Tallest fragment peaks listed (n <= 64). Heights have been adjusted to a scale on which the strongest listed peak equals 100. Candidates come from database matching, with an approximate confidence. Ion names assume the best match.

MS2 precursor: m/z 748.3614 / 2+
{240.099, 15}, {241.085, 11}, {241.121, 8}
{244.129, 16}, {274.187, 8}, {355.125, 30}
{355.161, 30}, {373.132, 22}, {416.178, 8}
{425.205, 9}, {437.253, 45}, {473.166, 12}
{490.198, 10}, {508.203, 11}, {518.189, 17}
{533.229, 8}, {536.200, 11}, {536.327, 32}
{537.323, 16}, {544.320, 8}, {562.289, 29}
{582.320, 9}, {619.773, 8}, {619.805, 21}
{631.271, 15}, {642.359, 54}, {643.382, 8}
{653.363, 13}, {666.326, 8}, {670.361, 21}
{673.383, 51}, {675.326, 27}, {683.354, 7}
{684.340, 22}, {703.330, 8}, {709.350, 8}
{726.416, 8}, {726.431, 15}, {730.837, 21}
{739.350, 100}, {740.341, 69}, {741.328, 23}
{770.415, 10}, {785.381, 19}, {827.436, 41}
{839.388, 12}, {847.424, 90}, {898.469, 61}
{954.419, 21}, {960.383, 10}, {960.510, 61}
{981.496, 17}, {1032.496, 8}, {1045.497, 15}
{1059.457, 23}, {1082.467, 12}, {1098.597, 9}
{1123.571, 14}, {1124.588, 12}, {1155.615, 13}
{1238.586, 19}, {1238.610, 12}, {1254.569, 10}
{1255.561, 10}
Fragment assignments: 739.350: precursor-H2O++ | 847.424: y6 | 960.510: y7 | 673.383: y5 | 437.253: y3 | 536.327: y4 | 355.125: b3-H2O | 562.289: y8++ | 675.326: y10-NH3++ | 1059.457: b8 | 373.132: b3 | 619.805: y9++ | 518.189: b4-H2O | 240.099: b2-H2O | 631.271: b5-H2O | 1123.571: y8 | 1238.610: y9 | 536.200: b4 | 508.203: a4 | 241.085: b2-NH3 | 960.383: b7 | 274.187: y2
Peptide call: EQDYLC(pam)HVYVR
Probability: 99%
Monoisotopic mass: 1494.6925 Da; Matched intensity: 48%; Cleavages seen: 8 of 10; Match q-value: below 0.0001; Source protein: Synaptobrevin homolog YKT6 (YKT6, O15498); Protein positions: 61-71; Organism: Homo sapiens; Residues whose order the peaks leave open: E1-Q2, V10-R11

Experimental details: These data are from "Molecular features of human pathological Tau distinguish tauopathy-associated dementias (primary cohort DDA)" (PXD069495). Source organism: Homo sapiens. Recorded for this sample: material: cerebral cortex; clinical group: chronic traumatic encephalopathy; extract: sarkosyl-insoluble fraction. The protease here was trypsin. Mass spectrometer: timsTOF Pro.